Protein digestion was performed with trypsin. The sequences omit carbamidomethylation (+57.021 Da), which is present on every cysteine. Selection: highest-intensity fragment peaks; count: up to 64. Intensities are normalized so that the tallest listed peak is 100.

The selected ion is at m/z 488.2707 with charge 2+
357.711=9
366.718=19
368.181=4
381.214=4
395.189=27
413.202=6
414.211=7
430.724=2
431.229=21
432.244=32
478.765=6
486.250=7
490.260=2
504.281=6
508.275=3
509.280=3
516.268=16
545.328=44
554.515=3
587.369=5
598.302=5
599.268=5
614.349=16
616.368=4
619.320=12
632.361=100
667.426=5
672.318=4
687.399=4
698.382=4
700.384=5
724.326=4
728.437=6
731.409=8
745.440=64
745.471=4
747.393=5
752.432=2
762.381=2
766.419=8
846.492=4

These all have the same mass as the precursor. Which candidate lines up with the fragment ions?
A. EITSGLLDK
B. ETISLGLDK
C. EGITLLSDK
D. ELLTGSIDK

Answer B: ETISLGLDK. A count of matched b and y ions gives 3 for A, 5 for B, 1 for C and 1 for D.

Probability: 0.99
Ions assigned:
y6	632.361
y7	745.440
y5	545.328
y4	432.244
y6-H2O	614.349
b4-H2O	413.202
y8	846.492